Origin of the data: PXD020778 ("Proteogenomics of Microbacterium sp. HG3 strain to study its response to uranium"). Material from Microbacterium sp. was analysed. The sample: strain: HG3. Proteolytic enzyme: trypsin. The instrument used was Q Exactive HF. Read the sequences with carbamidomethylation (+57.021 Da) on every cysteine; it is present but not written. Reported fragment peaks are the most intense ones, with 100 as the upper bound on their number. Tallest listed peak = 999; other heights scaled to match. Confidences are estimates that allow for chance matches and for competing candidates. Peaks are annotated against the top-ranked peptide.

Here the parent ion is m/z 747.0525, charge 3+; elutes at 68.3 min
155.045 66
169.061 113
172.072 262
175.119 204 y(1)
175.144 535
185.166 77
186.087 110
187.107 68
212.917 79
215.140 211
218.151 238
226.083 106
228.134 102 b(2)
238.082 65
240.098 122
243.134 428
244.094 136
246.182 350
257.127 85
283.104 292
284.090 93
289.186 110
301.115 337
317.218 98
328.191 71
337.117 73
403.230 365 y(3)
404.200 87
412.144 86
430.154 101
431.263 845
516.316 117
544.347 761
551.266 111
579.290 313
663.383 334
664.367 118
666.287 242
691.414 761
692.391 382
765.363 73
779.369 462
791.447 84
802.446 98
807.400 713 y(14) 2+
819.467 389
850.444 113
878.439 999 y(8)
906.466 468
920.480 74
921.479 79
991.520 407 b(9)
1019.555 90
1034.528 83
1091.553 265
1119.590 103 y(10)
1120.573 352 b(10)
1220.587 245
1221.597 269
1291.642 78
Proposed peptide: LNALTLAMYEQLGEAFAEVR (confidence 90%)
PTMs: none; Molecular formula: C100H159N25O31S; Calculated mass: 2238.1355 Da; Share of listed intensity explained: 22%; Backbone bonds with an ion: 7 of 19; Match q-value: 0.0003; Precursor neutral mass: 2238.136 Da